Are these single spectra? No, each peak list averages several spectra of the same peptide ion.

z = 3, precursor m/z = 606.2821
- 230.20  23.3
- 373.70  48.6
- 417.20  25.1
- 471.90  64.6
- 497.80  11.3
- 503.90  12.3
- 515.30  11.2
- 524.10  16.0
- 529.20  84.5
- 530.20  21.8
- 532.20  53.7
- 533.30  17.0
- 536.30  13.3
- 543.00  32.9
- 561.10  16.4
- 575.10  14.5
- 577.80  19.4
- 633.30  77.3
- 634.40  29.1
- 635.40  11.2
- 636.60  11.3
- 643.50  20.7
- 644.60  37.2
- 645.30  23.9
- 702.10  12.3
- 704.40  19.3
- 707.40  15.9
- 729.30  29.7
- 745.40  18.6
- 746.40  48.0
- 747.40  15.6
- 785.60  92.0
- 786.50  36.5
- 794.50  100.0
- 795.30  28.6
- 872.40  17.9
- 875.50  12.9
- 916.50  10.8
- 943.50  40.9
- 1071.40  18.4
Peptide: TQPAMPANMELTDGGQR
Certainty: 0.99
Chemical formula: C73H121N23O27S2
Monoisotopic mass: 1815.8244 Da
Share of listed intensity explained: 64%
Bond coverage: 9 of 16
From protein: Outer-membrane lipoprotein LolB (lolB, P61320)
Position in protein: 180-196
Matched peaks: b2 at 230.20 | y7++ at 373.70 | y4 at 417.20 | b9++ at 471.90 | y9++ at 503.90 | y5-NH3 at 515.30 | b5 at 529.20 | b5 isotope at 530.20 | y5 at 532.20 | y5 isotope at 533.30 | b10++ at 536.30 | y10++ at 561.10 | y6 at 633.30 | y6 isotope at 634.40 | b12++ at 643.50 | y12++ at 644.60 | b14++ or y7-NH3 at 729.30 | y7 at 746.40 | y7 isotope at 747.40 | y15++ at 794.50 | y8 at 875.50 | b10 at 1071.40

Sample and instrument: The biological source of the sample is Escherichia coli. Fragmentation used: CID. Fragment tolerance: 0.5 m/z.